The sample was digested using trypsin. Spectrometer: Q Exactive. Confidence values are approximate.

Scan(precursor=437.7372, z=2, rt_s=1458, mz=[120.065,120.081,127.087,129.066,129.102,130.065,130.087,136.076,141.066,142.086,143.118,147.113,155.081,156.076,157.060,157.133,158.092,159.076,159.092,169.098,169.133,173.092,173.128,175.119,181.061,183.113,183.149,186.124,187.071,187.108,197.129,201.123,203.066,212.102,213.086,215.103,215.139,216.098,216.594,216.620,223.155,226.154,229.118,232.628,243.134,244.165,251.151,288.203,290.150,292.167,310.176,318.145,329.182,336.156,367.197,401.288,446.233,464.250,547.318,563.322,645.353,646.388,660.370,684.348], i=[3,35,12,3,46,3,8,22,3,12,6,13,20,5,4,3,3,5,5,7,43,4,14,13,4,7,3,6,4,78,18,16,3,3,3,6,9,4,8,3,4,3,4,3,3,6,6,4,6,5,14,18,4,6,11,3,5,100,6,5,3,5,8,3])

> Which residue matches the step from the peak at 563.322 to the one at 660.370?
With a residue mass of 97.053, proline (P) matches the gap of 97.048.

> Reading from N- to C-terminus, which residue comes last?
Lysine (K)

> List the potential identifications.
DVPVPGYK, near certain

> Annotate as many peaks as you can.
y4 = 464.250 | a2 = 187.108 | y1-H2O = 129.102 | Imm-Y = 136.076 | int(PGY) = 318.145 | y2 = 310.176 | y1 = 147.113 | y3 = 367.197 | y1-NH3 = 130.087 | y6 = 660.370 | b2 = 215.103 | y5 = 563.322 | y2-H2O = 292.167 | y4++ = 232.628

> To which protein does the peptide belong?
Alpha-1,4 glucan phosphorylase (AA0117_g8473, A0A177DKS6, Alternaria alternata), residues 279 to 286.